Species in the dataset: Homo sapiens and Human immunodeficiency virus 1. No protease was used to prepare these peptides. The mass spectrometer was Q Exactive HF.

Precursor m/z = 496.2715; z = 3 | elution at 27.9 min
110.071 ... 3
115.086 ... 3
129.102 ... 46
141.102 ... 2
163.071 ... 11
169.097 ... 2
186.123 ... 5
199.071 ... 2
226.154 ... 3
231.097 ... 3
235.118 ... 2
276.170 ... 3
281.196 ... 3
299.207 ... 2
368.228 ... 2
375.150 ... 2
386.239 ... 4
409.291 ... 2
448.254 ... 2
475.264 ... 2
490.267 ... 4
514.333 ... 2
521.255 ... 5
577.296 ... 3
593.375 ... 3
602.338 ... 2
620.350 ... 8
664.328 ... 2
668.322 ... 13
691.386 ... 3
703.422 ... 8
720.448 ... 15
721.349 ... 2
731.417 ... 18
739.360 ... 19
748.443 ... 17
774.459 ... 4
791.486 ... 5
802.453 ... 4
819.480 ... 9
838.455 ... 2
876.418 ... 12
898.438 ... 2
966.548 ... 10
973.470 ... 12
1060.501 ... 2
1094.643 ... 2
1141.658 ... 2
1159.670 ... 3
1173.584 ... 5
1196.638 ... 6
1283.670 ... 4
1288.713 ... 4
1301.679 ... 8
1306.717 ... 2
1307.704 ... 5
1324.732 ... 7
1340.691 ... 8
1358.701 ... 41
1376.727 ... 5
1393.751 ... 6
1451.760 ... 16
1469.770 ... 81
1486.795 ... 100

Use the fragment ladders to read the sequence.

For precursor m/z 496.2715 and charge 3+: neutral mass 1485.793 Da.

Beginning at water plus a proton (19.018), read the y ions from the C-terminus:
y2 163.071: +144.053 = a gap that could be G + S
y ion 521.255: +358.184 = residues left unassigned
y ion 668.322: +147.067 = F
y ion 739.360: +71.038 = A
y ion 876.418: +137.058 = H
y ion 973.470: +97.052 = P
y ion 1060.501: +87.031 = S
y ion 1173.584: +113.083 = L/I
y ion 1301.679: +128.095 = K
y ion 1358.701: +57.022 = G
Remaining mass between the last y ion and MH+: 128.10 = K

b series, N-terminal residue first, counted from a proton (1.007):
b2 186.123: +185.116 = a gap that could be G + K
b ion 514.333: +328.210 = residues left unassigned
b ion 748.443: +234.110 = a gap that could be A + Y, or F + S, or H + P
b ion 819.480: +71.037 = A
b ion 966.548: +147.068 = F
b ion 1094.643: +128.095 = K
b ion 1324.732: +230.089 = a gap that could be E + T, or M + V
Step from the last b ion to MH+ less water: 144.06 = a gap that could be G + S

Combined: KGKLSPHAFK{230.089}{144.053}. These steps give only the mass of each gap. Any L could be I.

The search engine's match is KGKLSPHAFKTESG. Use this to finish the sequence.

TE accounts for the 230.089 gap (calc. 230.090).
SG accounts for the 144.053 gap (calc. 144.053).
The peptide's calculated mass is 1485.794 Da.

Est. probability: 99%
Annotation:
163.071,y2
521.255,y5
668.322,y6
739.360,y7
876.418,y8
973.470,y9
1060.501,y10
1173.584,y11
1301.679,y12
1358.701,y13
186.123,b2
514.333,b5
748.443,b7
819.480,b8
966.548,b9
1094.643,b10
1324.732,b12
375.150,y4-H2O
721.349,y7-H2O
1283.670,y12-H2O
1340.691,y13-H2O
169.097,b2-NH3
409.291,b4-H2O
593.375,b6-H2O
731.417,b7-NH3
802.453,b8-NH3
475.264,b9-NH3(2+)
1306.717,b12-H2O
1307.704,b12-NH3
1393.751,b13-H2O
720.448,a7
791.486,a8
490.267,precursor-H2O(3+)
1486.795,precursor
231.097,TE internal
235.118,PH internal
276.170,FK internal
299.207,GKL internal
386.239,GKLS internal
448.254,AFKT internal
110.071,immonium H